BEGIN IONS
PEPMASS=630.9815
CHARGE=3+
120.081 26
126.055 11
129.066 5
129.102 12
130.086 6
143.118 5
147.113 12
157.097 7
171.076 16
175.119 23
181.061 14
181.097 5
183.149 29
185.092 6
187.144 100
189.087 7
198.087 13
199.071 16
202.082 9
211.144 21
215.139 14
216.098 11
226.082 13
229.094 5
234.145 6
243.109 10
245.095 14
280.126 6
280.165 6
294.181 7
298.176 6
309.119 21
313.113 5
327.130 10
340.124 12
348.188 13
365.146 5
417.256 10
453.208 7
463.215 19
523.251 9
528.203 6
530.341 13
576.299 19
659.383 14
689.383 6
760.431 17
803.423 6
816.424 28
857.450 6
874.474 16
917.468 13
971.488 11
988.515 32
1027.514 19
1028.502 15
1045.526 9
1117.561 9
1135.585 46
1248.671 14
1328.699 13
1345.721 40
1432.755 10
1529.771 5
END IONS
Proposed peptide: ESQNSPLFNNTEINRK (0.99)
Mods: none | Monoisotopic mass: 1889.9232 Da | Intensity explained: 39% | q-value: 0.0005 | Order taken from the database: E1-N4, N14-R15
Identified fragments: 1135.585 = y9+; 1345.721 = y11+; 988.515 = y8+; 120.081 = imm. F; 760.431 = y6+; 199.071 = b2-H2O+; 874.474 = y7+; 659.383 = y5+; 1248.671 = y10+; 1328.699 = y11-NH3+; 530.341 = y4+; 147.113 = y1+; 129.102 = y1-H2O+; 971.488 = y8-NH3+; 327.130 = b3-H2O+; 417.256 = y3+; 1432.755 = y12+; 189.087 = a2+; 528.203 = b5-H2O+; 857.450 = y7-NH3+; 280.165 = int(SPL-H2O); 298.176 = int(SPL); 130.086 = y1-NH3+; 1529.771 = y13-NH3+

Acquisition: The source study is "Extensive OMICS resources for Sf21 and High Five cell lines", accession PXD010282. The study's record names Spodoptera frugiperda and Trichoplusia ni. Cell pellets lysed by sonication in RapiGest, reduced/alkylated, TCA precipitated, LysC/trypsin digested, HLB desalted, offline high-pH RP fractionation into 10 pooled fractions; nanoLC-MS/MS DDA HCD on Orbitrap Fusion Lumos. The sample: strain: Sf21; material: cells; extract: tryptic peptides, high pH reversed-phase prefractionated; method: MaxQuant Andromeda peak list, HCD FTMS. Protein digestion was performed with trypsin. These are deconvoluted peaks, so an ion of higher charge, the precursor included, can appear at its 1+ m/z.